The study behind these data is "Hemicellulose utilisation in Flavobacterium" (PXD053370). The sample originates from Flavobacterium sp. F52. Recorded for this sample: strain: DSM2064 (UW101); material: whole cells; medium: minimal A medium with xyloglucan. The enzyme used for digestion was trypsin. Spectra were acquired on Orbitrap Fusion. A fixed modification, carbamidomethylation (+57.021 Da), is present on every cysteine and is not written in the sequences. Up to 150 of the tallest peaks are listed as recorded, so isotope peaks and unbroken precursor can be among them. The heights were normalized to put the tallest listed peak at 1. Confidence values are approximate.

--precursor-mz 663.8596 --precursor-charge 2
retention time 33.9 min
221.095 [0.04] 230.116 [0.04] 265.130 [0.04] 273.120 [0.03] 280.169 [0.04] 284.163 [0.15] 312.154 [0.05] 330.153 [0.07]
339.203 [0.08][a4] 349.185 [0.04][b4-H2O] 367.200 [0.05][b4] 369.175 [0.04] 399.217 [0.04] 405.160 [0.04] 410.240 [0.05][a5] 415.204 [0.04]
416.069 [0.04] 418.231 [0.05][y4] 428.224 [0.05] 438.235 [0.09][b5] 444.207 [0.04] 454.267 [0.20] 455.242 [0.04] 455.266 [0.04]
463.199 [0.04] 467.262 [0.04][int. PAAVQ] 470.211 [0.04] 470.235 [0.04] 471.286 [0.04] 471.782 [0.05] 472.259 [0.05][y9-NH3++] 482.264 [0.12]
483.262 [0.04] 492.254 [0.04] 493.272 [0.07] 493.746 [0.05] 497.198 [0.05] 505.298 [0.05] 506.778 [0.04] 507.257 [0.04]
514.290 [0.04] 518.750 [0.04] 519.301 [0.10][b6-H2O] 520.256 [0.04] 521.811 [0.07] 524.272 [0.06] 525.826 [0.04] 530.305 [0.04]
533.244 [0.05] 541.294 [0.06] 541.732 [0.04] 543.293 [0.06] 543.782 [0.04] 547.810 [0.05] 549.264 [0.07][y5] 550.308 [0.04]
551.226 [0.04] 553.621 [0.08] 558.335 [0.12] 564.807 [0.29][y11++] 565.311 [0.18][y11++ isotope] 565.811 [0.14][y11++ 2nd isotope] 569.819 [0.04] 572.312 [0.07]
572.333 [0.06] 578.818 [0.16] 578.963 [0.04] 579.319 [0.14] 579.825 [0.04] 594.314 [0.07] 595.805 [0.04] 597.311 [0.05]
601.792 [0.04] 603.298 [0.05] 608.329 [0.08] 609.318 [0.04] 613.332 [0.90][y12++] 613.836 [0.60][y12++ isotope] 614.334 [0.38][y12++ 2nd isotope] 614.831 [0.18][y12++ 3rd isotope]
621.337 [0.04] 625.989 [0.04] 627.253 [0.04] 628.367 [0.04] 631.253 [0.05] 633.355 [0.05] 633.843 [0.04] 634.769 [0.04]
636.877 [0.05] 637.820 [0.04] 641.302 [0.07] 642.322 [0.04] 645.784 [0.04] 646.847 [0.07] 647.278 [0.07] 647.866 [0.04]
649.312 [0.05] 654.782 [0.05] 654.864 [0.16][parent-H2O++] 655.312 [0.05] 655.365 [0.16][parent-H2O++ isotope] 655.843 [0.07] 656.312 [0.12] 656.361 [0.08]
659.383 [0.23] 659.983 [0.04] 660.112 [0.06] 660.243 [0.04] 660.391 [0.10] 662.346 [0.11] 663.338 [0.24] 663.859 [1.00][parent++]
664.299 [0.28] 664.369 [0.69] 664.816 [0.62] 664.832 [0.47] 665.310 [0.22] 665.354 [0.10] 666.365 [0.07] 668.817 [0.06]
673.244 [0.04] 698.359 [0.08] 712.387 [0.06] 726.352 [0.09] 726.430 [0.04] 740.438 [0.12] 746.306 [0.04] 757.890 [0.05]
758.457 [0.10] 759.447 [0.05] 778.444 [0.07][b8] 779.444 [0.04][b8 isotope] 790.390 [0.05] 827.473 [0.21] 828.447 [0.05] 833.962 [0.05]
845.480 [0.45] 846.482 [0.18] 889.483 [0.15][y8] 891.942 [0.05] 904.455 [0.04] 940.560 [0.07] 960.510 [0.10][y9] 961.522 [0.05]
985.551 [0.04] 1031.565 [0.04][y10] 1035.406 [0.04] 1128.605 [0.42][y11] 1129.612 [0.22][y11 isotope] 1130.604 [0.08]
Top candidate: TPPAAVQLMEAAK - almost certain, 99%
Calculated monoisotopic mass: 1325.7013 Da
Source protein: Large ribosomal subunit protein uL11 (rplK, A0AAC9GGT5)
Measured neutral mass: 1325.705 Da